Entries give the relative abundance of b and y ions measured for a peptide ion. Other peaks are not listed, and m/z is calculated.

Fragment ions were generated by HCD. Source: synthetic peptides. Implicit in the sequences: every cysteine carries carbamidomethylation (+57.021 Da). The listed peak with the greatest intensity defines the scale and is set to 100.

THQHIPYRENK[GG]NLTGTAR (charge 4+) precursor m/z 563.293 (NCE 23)
	239.114  16.0 <b2>
	309.161  42.0 <b5++>
	347.204  7.0 <y3>
	404.225  56.0 <y4>
	504.231  35.0 <b4>
	505.273  100.0 <y5>
	544.938  36.0 <b12+++>
	545.285  71.0 <y13+++>
	582.633  72.0 <b13+++>
	616.315  50.0 <b14+++>
	617.315  29.0 <b5>
	618.357  19.0 <y6>
	671.352  18.0 <y16+++>
	732.400  7.0 <y7>
	759.882  10.0 <b11++>
	816.903  9.0 <b12++>
	817.424  93.0 <y13++>

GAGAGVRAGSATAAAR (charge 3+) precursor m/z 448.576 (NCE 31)
	129.066  14.0 <b2>
	175.119  7.0 <y1>
	186.087  10.0 <b3>
	257.124  3.0 <b4>
	317.193  5.0 <y3>
	388.230  8.0 <y4>
	466.257  4.0 <y10++>
	489.278  6.0 <y5>
	515.791  5.0 <y11++>
	544.302  51.0 <y12++>
	560.315  2.0 <y6>
	579.821  15.0 <y13++>
	608.331  100.0 <y14++>
	704.369  3.0 <y8>
	775.406  4.0 <y9>

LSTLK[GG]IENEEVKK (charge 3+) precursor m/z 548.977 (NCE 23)
	147.113  2.0 <y1>
	201.123  19.0 <b2>
	275.208  2.0 <y2>
	302.171  1.0 <b3>
	373.706  4.0 <y6++>
	374.276  2.0 <y3>
	415.255  1.0 <b4>
	438.227  2.0 <y7++>
	450.263  1.0 <b7++>
	494.769  5.0 <y8++>
	503.319  2.0 <y4>
	615.838  17.0 <y9++>
	632.361  2.0 <y5>
	657.393  5.0 <b5>
	672.380  19.0 <y10++>
	722.904  100.0 <y11++>
	746.404  8.0 <y6>
	749.909  1.0 <b12++>
	766.420  94.0 <y12++>
	770.477  2.0 <b6>
	875.447  5.0 <y7>
	899.520  2.0 <b7>
	988.531  4.0 <y8>

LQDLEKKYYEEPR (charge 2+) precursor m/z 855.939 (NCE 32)
	175.119  9.0 <y1>
	242.150  26.0 <b2>
	272.172  100.0 <y2>
	357.177  61.0 <b3>
	401.214  16.0 <y3>
	470.261  9.0 <b4>
	530.257  8.0 <y4>
	556.790  9.0 <y8++>
	599.304  8.0 <b5>
	621.312  4.0 <y9++>
	677.854  17.0 <y10++>
	693.320  27.0 <y5>
	727.398  3.0 <b6>
	735.367  22.0 <y11++>
	799.396  15.0 <y12++>
	984.479  58.0 <y7>
	1018.557  7.0 <b8>
	1112.573  37.0 <y8>
	1181.620  4.0 <b9>
	1241.616  27.0 <y9>
	1310.663  5.0 <b10>
	1354.700  9.0 <y10>
	1439.705  14.0 <b11>
	1469.727  26.0 <y11>

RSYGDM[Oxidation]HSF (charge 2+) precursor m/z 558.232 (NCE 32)
	166.086  9.0 <y1>
	244.140  3.0 <b2>
	253.118  27.0 <y2>
	363.647  6.0 <b6++>
	390.177  12.0 <y3>
	407.204  2.0 <b3>
	432.177  56.0 <b7++>
	475.693  63.0 <b8++>
	537.213  11.0 <y4>
	579.252  100.0 <b5>
	709.261  2.0 <y6>
	726.288  80.0 <b6>
	863.346  15.0 <b7>

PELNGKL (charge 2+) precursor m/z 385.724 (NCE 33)
	132.102  33.0 <y1>
	227.103  100.0 <b2>
	260.197  23.0 <y2>
	317.218  30.0 <y3>
	340.187  24.0 <b3>
	431.261  31.0 <y4>
	454.230  11.0 <b4>
	511.251  9.0 <b5>
	544.345  29.0 <y5>
	639.346  6.0 <b6>
	673.388  26.0 <y6>

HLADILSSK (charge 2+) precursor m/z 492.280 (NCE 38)
	147.113  39.0 <y1>
	234.145  49.0 <y2>
	251.150  100.0 <b2>
	321.177  65.0 <y3>
	322.187  14.0 <b3>
	434.261  28.0 <y4>
	437.214  72.0 <b4>
	547.345  15.0 <y5>
	550.298  55.0 <b5>
	662.372  6.0 <y6>
	663.382  12.0 <b6>
	733.409  28.0 <y7>
	750.414  2.0 <b7>
	846.493  13.0 <y8>

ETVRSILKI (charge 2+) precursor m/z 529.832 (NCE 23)
	132.102  8.0 <y1>
	231.098  2.0 <b2>
	260.197  32.0 <y2>
	343.695  2.0 <b6++>
	373.281  7.0 <y3>
	400.237  2.0 <b7++>
	414.787  1.0 <y7++>
	464.285  29.0 <b8++>
	465.311  7.0 <y8++>
	486.267  2.0 <b4>
	573.397  2.0 <y5>
	686.383  21.0 <b6>
	729.498  1.0 <y6>
	799.467  100.0 <b7>
	828.567  2.0 <y7>
	927.562  10.0 <b8>

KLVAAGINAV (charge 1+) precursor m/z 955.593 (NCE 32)
	242.186  8.0 <b2>
	303.166  13.0 <y3>
	341.255  18.0 <b3>
	483.329  65.0 <b5>
	540.350  50.0 <b6>
	544.309  8.0 <y6>
	615.346  9.0 <y7>
	653.434  100.0 <b7>
	714.414  3.0 <y8>
	767.477  30.0 <b8>
	838.515  41.0 <b9>

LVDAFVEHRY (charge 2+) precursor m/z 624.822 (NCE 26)
	182.081  23.0 <y1>
	213.160  23.0 <b2>
	328.187  26.0 <b3>
	338.182  10.0 <y2>
	352.180  2.0 <y5++>
	399.224  16.0 <b4>
	425.714  5.0 <y6++>
	461.233  16.0 <y7++>
	475.241  23.0 <y3>
	518.746  43.0 <y8++>
	534.285  8.0 <b9++>
	546.292  11.0 <b5>
	568.280  23.0 <y9++>
	604.284  33.0 <y4>
	645.361  3.0 <b6>
	703.352  39.0 <y5>
	850.421  42.0 <y6>
	911.462  3.0 <b8>
	921.458  20.0 <y7>
	1036.485  100.0 <y8>
	1135.553  7.0 <y9>

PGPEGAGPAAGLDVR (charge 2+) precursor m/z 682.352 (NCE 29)
	155.081  12.0 <b2>
	175.119  7.0 <y1>
	252.134  3.0 <b3>
	274.187  100.0 <y2>
	381.177  26.0 <b4>
	389.214  3.0 <y3>
	399.727  1.0 <y8++>
	438.198  6.0 <b5>
	509.235  18.0 <b6>
	559.320  13.0 <y5>
	566.257  7.0 <b7>
	605.315  65.0 <y13++>
	630.357  8.0 <y6>
	633.826  31.0 <y14++>
	701.394  3.0 <y7>
	734.347  4.0 <b9>
	798.447  41.0 <y8>
	805.384  4.0 <b10>
	855.468  63.0 <y9>
	926.505  20.0 <y10>
	975.489  3.0 <b12>
	983.527  53.0 <y11>
	1090.516  47.0 <b13>
	1112.569  10.0 <y12>
	1189.585  2.0 <b14>
	1209.622  5.0 <y13>
	1266.644  11.0 <y14>